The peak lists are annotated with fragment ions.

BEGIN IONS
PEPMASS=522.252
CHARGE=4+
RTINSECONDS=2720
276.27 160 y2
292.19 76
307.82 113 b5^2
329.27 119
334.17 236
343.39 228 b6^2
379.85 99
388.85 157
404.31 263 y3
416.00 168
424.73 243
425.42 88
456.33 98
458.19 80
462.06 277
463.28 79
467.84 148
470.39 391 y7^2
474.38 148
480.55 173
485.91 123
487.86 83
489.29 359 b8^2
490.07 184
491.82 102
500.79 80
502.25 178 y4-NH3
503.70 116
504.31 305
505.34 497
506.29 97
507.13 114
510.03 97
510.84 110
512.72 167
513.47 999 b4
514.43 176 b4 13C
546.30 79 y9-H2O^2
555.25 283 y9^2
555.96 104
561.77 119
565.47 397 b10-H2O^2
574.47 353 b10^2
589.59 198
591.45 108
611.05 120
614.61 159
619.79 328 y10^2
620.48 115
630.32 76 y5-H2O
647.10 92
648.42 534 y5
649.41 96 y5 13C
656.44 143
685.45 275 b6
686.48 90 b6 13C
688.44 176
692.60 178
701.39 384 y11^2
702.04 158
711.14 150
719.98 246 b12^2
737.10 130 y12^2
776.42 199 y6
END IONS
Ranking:
  NRELTAYEAVYQEDQTR - 0.99
Molecular formula: C88H136N26O33; Share of listed intensity explained: 51%; Bond coverage: 10 of 16; Protein: ATP synthase F(0) complex subunit e, mitochondrial (CGI_10028023, K1REP0); Protein positions: 35-51; Organism: Magallana gigas; Measured neutral mass: 2084.979 Da; Stretches of unproven order: N1-L4, A9-V10, E13-D14, T16-R17

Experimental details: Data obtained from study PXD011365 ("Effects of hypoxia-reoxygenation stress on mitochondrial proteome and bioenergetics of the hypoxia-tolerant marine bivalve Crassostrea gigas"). The sample was taken from Magallana gigas. Conditions of this sample: material: gill mitochondria. Digestion protease: trypsin. Fragmentation = CID. Expect fragment mass errors of up to 0.5 m/z.